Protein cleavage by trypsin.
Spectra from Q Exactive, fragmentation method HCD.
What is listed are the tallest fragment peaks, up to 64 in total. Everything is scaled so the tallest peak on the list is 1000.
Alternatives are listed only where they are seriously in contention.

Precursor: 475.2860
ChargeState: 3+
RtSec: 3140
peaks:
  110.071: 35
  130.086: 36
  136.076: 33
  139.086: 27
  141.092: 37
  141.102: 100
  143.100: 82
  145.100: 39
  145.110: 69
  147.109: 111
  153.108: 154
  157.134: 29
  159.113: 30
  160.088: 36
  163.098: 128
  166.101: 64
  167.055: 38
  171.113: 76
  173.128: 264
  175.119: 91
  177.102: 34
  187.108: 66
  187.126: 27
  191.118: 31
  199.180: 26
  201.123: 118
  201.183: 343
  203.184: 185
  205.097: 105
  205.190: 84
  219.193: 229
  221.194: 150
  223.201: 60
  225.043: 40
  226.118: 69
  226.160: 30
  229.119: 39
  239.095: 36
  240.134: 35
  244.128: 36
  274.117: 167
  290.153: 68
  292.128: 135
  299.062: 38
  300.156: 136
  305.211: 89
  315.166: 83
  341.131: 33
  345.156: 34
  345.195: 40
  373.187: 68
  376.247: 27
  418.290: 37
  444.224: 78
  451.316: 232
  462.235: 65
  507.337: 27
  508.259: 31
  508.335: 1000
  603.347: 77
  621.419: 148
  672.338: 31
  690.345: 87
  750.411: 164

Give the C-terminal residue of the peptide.
Lysine, written K.

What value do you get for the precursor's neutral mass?
1422.836 Da, where the mass equals 3 times (m/z − 1.00728).

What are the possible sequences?
1. FGSVALDIIGK[iTRAQ8plex] | 99%

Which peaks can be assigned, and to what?
y(1) 451.316, y(1)^2 226.160, y(2) 508.335, y(3) 621.419, b(2) 205.097, b(3) 292.128, b(5) 462.235, b(7) 690.345, b(3)-18 274.117, b(4)-18 373.187, b(5)-18 444.224, b(7)-18 672.338, a(2) 177.102, internal GSV-18 226.118, internal GSV 244.128, internal ALD 300.156, internal GSVA 315.166, intact tag 305.211

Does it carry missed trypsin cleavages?
No site was missed.

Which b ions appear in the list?
b2, b3, b5 and b7.